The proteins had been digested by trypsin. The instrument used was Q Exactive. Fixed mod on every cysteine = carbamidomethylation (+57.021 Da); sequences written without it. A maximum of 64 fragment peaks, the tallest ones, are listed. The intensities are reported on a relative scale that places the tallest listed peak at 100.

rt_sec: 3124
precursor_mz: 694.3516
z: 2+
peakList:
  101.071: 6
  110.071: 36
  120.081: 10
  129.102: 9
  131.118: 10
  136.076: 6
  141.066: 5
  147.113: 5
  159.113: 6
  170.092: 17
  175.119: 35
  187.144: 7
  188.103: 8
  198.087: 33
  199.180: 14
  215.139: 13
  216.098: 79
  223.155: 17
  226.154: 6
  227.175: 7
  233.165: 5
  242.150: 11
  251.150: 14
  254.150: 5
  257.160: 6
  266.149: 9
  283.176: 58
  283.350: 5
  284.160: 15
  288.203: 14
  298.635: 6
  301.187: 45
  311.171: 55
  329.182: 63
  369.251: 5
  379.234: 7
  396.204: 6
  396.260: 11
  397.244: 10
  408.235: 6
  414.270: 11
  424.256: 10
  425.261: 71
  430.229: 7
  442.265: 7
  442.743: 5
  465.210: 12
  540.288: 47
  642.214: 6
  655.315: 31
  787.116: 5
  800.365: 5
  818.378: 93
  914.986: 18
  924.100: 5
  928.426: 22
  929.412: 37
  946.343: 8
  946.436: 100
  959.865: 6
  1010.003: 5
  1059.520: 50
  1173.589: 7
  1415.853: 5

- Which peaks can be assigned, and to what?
  175.119 y1 +R, 288.203 y2 +L, 425.261 y3 +H, 540.288 y4 +D, 655.315 y5 +D, 818.378 y6 +Y, 946.436 y7 +Q, 1059.520 y8 +I, 216.098 b3 +GGT, 329.182 b4 +L, 442.265 b5 +I, 408.235 y3-NH3, 800.365 y6-H2O, 928.426 y7-H2O, 929.412 y7-NH3, 465.210 y7-NH3 2+, 198.087 b3-H2O, 311.171 b4-H2O, 424.256 b5-H2O, 188.103 a3, 301.187 a4, 414.270 a5, 187.144 int. TL-CO, 199.180 int. LI-CO, 215.139 int. TL, 223.155 int. HL-CO, 227.175 int. LI, 242.150 int. IQ, 251.150 int. HL, 101.071 Imm-Q, 110.071 Imm-H, 136.076 Imm-Y

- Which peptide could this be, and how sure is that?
  GGTLIQYDDHLR
Assignment confidence: 99%
Other contenders: nothing close